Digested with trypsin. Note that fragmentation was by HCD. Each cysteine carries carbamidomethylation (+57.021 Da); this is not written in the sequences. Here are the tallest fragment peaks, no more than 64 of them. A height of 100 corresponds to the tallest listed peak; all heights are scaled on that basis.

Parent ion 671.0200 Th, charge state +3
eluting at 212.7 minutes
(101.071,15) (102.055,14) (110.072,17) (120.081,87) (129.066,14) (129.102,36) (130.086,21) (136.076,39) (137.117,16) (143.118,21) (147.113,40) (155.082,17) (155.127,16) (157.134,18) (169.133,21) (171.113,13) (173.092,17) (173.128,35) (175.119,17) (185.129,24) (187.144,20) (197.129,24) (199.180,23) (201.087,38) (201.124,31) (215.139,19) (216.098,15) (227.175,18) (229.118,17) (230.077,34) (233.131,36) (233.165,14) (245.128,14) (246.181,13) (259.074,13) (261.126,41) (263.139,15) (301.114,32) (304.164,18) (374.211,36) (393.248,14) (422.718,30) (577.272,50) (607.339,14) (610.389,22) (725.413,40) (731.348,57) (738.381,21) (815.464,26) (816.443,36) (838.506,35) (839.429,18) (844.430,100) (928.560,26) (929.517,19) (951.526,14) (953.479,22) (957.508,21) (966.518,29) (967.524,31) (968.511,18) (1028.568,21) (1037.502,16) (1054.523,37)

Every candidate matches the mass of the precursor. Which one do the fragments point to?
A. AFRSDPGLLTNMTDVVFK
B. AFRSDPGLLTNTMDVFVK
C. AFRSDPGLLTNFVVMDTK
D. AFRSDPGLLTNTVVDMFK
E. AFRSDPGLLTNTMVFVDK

B (AFRSDPGLLTNTMDVFVK). The b and y ions that match come to 12 for A, 14 for B, 9 for C, 10 for D and 11 for E.

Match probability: 0.99
Interpreted peaks:
844.430 b8+
120.081 F immonium
731.348 b7+
577.272 b5+
147.113 y1+
1054.523 y9+
129.102 y1-H2O+
422.718 b8++
197.129 y3++
953.479 y8+
130.086 y1-NH3+
738.381 y6+
957.508 b9+
929.517 a9+
839.429 y7+
1037.502 y9-NH3+
607.339 y5+
393.248 y3+
246.181 y2+